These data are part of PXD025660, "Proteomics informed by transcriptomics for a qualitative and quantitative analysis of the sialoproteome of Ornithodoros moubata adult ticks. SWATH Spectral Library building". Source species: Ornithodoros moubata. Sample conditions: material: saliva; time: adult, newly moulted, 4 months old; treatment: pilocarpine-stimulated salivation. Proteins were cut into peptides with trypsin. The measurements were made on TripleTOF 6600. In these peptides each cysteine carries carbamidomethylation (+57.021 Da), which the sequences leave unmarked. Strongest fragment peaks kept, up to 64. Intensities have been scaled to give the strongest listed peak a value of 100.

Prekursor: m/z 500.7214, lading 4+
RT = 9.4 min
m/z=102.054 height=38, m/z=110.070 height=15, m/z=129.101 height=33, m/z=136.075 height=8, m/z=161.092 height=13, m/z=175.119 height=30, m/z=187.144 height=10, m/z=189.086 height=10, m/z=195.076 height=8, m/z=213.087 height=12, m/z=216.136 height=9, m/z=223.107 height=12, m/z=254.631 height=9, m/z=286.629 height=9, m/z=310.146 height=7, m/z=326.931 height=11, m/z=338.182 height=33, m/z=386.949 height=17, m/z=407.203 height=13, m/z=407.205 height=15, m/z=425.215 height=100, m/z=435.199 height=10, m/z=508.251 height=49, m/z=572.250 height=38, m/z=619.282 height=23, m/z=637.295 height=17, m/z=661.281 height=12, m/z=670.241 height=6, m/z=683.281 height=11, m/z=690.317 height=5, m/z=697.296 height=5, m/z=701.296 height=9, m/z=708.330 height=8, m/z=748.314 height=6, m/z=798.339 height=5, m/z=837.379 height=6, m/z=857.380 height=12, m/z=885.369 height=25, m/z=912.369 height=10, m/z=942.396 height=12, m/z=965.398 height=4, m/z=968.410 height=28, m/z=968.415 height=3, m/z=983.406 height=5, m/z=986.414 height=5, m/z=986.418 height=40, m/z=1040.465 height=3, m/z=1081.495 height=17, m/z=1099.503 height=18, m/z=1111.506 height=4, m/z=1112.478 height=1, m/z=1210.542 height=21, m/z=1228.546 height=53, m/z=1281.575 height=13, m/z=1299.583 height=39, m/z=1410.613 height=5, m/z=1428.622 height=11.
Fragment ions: 425.215: y3+ | 1228.546: b11+ | 508.251: y4-CH4SO+ | 986.418: b9+ | 1299.583: b12+ | 572.250: y4+ | 102.054: immonium E | 338.182: y2+ | 175.119: y1+ | 968.410: b9-H2O+ | 885.369: b8+ | 1210.542: b11-H2O+ | 1099.503: b10+ | 1081.495: b10-H2O+ | 637.295: y5-CH4SO+ | 110.070: immonium H | 407.203: y3-H2O+ | 161.092: a2+ | 1281.575: b12-H2O+ | 661.281: b6+ | 857.380: a8+ | 683.281: y5-H2O+ | 1428.622: b13+ | 189.086: b2+ | 254.631: y4-CH4SO++ | 286.629: y4++ | 701.296: y5+ | 216.136: internal SK | 708.330: y6-CH4SO+ | 136.075: immonium Y | 837.379: y7-CH4SO+ | 748.314: b7+ | 1410.613: b13-H2O+
Peptide call: TSKNDDSHTLEAEM[+15.9949]SYR (very high)
PTMs: oxidation on M14; Calculated mass: 1998.8589 Da; Mass error: -1.2 ppm; Share of listed intensity explained: 76%; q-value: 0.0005; Taxon: Ornithodoros moubata